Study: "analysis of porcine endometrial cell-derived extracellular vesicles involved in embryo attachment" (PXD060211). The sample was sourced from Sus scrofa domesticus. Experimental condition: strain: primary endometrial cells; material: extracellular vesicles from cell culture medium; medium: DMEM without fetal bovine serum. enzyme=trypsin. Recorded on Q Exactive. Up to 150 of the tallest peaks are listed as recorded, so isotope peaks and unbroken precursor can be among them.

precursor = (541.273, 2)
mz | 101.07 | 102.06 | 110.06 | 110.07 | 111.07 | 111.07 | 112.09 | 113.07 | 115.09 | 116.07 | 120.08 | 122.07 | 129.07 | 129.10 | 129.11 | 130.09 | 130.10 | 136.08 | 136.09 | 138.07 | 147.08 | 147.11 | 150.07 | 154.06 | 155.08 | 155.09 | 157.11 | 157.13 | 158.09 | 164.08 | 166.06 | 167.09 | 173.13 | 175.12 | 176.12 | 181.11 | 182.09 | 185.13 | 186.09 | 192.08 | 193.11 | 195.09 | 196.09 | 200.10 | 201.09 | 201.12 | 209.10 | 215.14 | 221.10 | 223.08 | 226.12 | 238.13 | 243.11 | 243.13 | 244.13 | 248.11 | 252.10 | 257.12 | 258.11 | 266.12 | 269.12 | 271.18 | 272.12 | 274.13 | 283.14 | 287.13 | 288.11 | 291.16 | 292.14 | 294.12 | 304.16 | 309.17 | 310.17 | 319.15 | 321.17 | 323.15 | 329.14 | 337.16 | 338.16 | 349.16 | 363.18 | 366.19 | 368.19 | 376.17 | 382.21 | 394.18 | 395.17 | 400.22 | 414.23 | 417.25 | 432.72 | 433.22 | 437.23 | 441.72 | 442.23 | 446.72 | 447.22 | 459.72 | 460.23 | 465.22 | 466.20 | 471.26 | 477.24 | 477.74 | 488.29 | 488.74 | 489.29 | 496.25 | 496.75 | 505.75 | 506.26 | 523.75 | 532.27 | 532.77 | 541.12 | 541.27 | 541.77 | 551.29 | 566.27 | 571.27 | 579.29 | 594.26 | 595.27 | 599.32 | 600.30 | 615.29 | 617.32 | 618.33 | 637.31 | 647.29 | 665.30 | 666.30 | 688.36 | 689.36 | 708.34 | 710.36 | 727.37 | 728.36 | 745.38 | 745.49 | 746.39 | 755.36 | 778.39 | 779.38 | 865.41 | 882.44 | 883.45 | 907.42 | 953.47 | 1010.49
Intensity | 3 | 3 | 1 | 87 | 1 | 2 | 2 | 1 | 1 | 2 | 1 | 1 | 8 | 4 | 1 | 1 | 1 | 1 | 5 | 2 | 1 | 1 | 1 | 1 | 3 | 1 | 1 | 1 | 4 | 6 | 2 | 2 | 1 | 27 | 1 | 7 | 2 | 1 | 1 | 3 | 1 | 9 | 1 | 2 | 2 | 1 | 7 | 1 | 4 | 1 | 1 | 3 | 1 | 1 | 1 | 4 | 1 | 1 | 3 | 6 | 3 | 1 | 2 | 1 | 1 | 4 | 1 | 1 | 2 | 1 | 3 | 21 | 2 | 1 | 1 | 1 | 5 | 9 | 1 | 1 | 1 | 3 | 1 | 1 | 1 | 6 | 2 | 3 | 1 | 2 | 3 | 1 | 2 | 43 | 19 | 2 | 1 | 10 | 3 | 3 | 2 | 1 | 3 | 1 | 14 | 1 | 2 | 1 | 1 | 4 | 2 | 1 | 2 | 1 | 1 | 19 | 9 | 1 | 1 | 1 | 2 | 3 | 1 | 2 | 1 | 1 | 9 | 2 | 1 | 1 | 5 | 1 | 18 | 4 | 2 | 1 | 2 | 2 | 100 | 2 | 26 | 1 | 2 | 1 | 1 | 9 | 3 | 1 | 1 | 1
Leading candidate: AGAHGAEALER (very strong)
Mods: none | Chemical formula: C44H72N16O16 | Termini: one end was not made by the enzyme | Stretches of unproven order: none
Interpreted peaks: 101.07 is a2 | 102.06 is Imm-E | 110.07 is Imm-H | 111.07 is Imm-H isotope | 112.09 is Imm-R-NH3 | 129.07 is b2 | 129.11 is Imm-R | 157.11 is y1-H2O | 157.13 is internal-AL-CO | 158.09 is y1-NH3 | 167.09 is internal-HG-CO | 175.12 is y1 | 176.12 is y1 isotope | 181.11 is internal-AH-CO | 182.09 is b3-H2O | 185.13 is internal-AL | 195.09 is internal-HG | 196.09 is internal-HG isotope | 200.10 is b3 | 201.09 is internal-AE | 209.10 is internal-AH | 215.14 is internal-LE-CO | 243.13 is internal-LE | 258.11 is internal-GAE | 266.12 is internal-GAH | 272.12 is internal-AEA | 287.13 is y2-NH3 | 304.16 is y2 | 309.17 is y5++ | 319.15 is b4-H2O | 323.15 is internal-GAHG | 329.14 is internal-GAEA | 337.16 is b4 | 338.16 is b4 isotope | 366.19 is a5 | 376.17 is b5-H2O | 394.18 is b5 | 395.17 is internal-HGAE | 400.22 is y3-NH3 | 417.25 is y3 | 432.72 is y8-H2O++ | 433.22 is y8-H2O++ isotope | 437.23 is a6 | 441.72 is y8++ | 442.23 is y8++ isotope | 465.22 is b6 | 471.26 is y4-NH3 | 477.24 is y9++ | 477.74 is y9++ isotope | 488.29 is y4 | 489.29 is y4 isotope | 496.75 is y10-H2O++ | 505.75 is y10++ | 506.26 is y10++ isotope | 532.27 is prec-H2O++ | 532.77 is prec-H2O++ isotope | 541.27 is prec++ | 541.77 is prec++ isotope | 566.27 is a7 | 594.26 is b7 | 595.27 is b7 isotope | 599.32 is y5-H2O | 617.32 is y5 | 618.33 is y5 isotope | 637.31 is a8 | 647.29 is b8-H2O | 665.30 is b8 | 666.30 is b8 isotope | 688.36 is y6 | 689.36 is y6 isotope | 727.37 is y7-H2O | 728.36 is y7-NH3 | 745.38 is y7 | 746.39 is y7 isotope | 778.39 is b9 | 865.41 is y8-NH3 | 882.44 is y8 | 883.45 is y8 isotope | 907.42 is b10 | 953.47 is y9 | 1010.49 is y10